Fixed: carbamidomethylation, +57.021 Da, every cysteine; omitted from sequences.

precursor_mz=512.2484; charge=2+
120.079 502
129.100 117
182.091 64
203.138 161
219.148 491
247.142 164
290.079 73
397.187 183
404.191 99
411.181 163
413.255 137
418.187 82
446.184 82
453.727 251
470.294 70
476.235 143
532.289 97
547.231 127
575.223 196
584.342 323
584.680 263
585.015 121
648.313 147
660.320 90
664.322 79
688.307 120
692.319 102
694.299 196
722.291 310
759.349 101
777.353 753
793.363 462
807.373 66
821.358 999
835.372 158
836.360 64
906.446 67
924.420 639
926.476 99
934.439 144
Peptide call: VFERCELA, 99%
Mods: only the fixed ones
Elemental formula: C44H70N12O14S
Theoretical neutral mass: 1022.4855 Da
Precursor mass error: -3.2 ppm
Protein match: Lysozyme C (LYZ, P61626)
Organism: Homo sapiens
Neutral mass: 1022.482 Da
Stretches of unproven order: none
What each peak is:
821.36 b6
777.35 y6
924.42 y7
120.08 imm. F
219.15 a2
793.36 a6
575.22 internal ERCE
247.14 b2
411.18 b6^2
203.14 y2
648.31 y5
934.44 b7
692.32 b5
759.35 y6-18
532.29 b4
664.32 a5
290.08 internal CE
906.45 a7

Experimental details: The biological material was derived from Homo sapiens. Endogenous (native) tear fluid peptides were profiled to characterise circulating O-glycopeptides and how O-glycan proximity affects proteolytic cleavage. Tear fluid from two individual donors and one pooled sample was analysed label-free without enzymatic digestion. Sample conditions: material: tear fluid; extract: endogenous peptides (10 kDa filtrate). Prep note: protease digestion skipped. Instrument: Orbitrap Eclipse (fragmentation by HCD).